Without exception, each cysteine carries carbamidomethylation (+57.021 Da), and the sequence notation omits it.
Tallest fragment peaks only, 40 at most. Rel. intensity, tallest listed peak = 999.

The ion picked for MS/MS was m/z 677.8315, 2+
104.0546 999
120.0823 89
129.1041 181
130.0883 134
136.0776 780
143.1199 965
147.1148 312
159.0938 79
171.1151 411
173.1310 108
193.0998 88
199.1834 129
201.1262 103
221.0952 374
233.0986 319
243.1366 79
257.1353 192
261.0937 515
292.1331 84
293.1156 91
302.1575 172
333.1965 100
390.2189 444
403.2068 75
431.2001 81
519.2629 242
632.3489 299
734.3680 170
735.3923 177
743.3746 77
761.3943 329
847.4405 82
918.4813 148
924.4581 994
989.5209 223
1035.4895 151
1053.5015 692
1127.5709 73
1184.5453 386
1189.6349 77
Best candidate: GLMEYELEGWK
Confidence: firm
Chemical formula: C62H91N13O19S | Theoretical neutral mass: 1353.6275 Da | Bond coverage: 9 of 10 | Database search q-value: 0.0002 | Source protein: Sucrose-6-phosphate hydrolase (RAK27_02520, A0AAW9JPM2) | Species: Carnobacterium maltaromaticum | Residues the ladder does not order: G1-L2
Annotated peaks: imm(M) 104.0546, y_7 924.4581, a_2 143.1199, imm(Y) 136.0776, y_8 1053.5015, int. ME 261.0937, y_3 390.2189, b_2 171.1151, y_9 1184.5453, y_6 761.3943, int. ME-CO 233.0986, y_1 147.1148, y_5 632.3489, y_4 519.2629, y_1-H2O 129.1041, b_3 302.1575, y_8-H2O 1035.4895, y_1-NH3 130.0883, y_2 333.1965, int. EY 293.1156, b_4 431.2001, int. EL 243.1366, imm(W) 159.0938, a_4 403.2068

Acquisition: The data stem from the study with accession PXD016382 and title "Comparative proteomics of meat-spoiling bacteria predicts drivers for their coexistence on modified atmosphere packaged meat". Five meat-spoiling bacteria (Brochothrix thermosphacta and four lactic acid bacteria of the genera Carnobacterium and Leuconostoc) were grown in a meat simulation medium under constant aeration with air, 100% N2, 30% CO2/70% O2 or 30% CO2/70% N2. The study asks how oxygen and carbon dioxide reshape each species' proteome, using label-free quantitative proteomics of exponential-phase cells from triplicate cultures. The peptides result from digestion with trypsin. Spectra were recorded on Q Exactive HF-X using HCD fragmentation.